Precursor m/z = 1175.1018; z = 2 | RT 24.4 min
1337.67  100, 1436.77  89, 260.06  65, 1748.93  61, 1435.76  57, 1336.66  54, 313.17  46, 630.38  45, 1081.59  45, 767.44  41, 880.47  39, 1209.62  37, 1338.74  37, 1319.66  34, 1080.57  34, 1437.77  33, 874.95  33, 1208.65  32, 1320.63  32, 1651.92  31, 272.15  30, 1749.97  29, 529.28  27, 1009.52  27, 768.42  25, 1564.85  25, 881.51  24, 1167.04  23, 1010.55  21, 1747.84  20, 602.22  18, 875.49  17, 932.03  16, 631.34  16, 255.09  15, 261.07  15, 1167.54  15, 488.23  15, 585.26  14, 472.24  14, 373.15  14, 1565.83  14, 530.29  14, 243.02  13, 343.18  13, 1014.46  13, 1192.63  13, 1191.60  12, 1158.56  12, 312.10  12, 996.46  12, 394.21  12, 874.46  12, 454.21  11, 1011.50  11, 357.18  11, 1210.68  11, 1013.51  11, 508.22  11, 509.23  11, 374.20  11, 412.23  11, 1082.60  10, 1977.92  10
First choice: MQLDNPSKVQQAELHTGSLPR
Assignment confidence: 0.99
Chemical formula: C99H165N31O33S | Mass error: -0.7 ppm | Explained intensity: 53% | Backbone bonds with an ion: 15 of 20 | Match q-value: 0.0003 | Species: Homo sapiens | Observed mass: 2348.189 Da | Order taken from the database: M1-Q2, P6-K8, S18-L19, P20-R21
Explained peaks: {"b2": 260.06, "y13": 1435.76, "y12": 1336.66, "y6": 630.38, "y7": 767.44, "y8": 880.47, "y12-NH3": 1319.66, "y10": 1080.57, "y16 2+": 874.95, "y11": 1208.65, "y12-NH3 isotope": 1320.63, "y2": 272.15, "y5": 529.28, "y9": 1009.52, "y7 isotope": 768.42, "b14-H2O": 1564.85, "y8 isotope": 881.51, "p-NH3 2+": 1167.04, "y9 isotope": 1010.55, "y16": 1747.84, "b5": 602.22, "y6 isotope": 631.34, "y2-NH3": 255.09, "b4": 488.23, "b5-NH3": 585.26, "y4": 472.24, "b3": 373.15, "b14-H2O isotope": 1565.83, "b2-NH3": 243.02, "y11-NH3": 1191.60, "b9-NH3": 996.46, "y4-H2O": 454.21, "b9": 1013.51}

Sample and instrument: The sample material stems from Homo sapiens. The sample: strain: HEK293A; material: cells; genotype: co-transfected NTD-RRP1B and CTD-PP1g split TurboID; treatment: biotin labeling; time: 4 h biotin labeling; extract: streptavidin affinity purification, on-bead digestion. The digest was prepared with trypsin. Measured on LTQ Orbitrap (HCD). Fragment tolerance: 0.5 m/z.